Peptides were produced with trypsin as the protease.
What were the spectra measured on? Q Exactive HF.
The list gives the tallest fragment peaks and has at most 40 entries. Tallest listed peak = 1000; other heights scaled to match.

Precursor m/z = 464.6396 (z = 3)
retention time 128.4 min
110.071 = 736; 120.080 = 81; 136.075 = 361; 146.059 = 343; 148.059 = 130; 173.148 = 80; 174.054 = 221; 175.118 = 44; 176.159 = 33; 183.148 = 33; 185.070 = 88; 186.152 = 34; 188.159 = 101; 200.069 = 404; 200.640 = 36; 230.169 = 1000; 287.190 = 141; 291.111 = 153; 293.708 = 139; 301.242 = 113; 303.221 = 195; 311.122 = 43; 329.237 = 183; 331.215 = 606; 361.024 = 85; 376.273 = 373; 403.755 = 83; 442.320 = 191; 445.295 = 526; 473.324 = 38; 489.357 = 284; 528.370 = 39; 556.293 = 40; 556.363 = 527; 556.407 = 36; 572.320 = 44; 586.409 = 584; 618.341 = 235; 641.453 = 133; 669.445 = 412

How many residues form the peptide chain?
The peptide has 8 residues.

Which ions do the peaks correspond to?
| m/z | ion |
|---|---|
| 376.27 | y1 +K[TMT6plex] |
| 489.36 | y2 +L |
| 586.41 | y3 +P |
| 293.71 | y3++ |
| 329.24 | b1 +[TMT6plex]-V |
| 442.32 | b2 +L |
| 556.36 | b3 +N |
| 669.45 | b4 +L |
| 403.76 | b5++ +H |
| 301.24 | a1 |
| 528.37 | a3 |
| 641.45 | a4 |
| 110.07 | imm(H) |
| 230.17 | cleaved tag |

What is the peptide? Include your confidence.
[TMT6plex]-VLNLHPLK[TMT6plex] (near certain, 99%)

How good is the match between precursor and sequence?
The calculated value is m/z 464.6428, and the resulting error is -6.9 ppm.